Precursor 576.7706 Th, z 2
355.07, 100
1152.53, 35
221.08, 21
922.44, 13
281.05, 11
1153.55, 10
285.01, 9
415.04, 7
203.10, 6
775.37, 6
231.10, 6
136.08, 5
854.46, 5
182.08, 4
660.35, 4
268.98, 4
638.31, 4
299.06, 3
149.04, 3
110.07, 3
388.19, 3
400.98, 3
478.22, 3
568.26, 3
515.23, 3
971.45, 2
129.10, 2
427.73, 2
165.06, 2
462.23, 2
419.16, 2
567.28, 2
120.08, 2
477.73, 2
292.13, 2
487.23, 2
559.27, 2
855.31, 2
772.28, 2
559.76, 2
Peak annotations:
Imm-H: 110.07
Imm-F: 120.08
Imm-Y: 136.08
y1: 182.08
a2: 203.10
b2: 231.10
y2-H2O: 292.13
y6^2+: 388.19
b8-NH3^2+: 477.73
a4: 487.23
b4: 515.23
y4: 567.28
p-NH3^2+: 568.26
y5: 638.31
y6: 775.37
y7: 922.44
b8: 971.45
p: 1152.53
Possible peptides: {"TEFHAKEQY": 0.99}
Calculated mass: 1151.5247 Da; Precursor error: +1.7 ppm; Intensity explained: 34%; Measured neutral mass: 1151.527 Da

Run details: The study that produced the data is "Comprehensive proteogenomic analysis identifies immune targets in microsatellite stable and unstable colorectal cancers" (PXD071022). The material is from Homo sapiens. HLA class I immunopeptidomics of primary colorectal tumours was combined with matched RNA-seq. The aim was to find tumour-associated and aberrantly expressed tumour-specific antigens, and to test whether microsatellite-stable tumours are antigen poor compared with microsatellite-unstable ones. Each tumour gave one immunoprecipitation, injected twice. Conditions of this sample: material: primary tumor tissue (colon); clinical group: colorectal signet ring cell carcinoma; extract: HLA class I peptides (W6/32 immunoprecipitation). The analysis was done without digesting the sample with a protease. Instrument = Orbitrap Ascend.